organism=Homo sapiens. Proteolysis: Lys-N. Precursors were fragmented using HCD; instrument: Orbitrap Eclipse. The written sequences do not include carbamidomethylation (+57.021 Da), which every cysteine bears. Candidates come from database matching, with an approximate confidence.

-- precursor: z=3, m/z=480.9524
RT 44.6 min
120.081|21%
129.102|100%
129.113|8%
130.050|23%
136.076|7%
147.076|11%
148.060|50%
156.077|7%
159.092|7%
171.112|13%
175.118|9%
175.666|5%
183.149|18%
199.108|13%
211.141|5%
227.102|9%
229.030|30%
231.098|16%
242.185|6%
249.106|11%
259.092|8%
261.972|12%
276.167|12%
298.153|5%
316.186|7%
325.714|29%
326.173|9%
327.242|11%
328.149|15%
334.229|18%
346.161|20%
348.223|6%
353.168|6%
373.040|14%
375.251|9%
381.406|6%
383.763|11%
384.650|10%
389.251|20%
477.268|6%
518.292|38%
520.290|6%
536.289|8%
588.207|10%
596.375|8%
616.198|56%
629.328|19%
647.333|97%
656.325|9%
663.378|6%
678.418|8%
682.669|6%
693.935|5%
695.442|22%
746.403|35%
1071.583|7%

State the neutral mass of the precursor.
Result 1439.835 Da; calc: (m/z − 1.00728) × 3.

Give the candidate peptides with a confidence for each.
KLKPEVVEELTR (confident, 99%)

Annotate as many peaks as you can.
129.113 immonium R, 175.118 y1, 242.185 b2, 276.167 y2, 348.223 b6++, 389.251 y3, 518.292 y4, 536.289 y9++, 596.375 b5, 629.328 y5-H2O, 647.333 y5, 678.418 b6-NH3, 695.442 b6, 746.403 y6

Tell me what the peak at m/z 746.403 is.
The peak at m/z 746.403 is assigned to y6, which represents the last 6 residues (VEELTR), charge 1+.

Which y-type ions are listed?
y1, y2, y3, y4, y5, y6 and y9.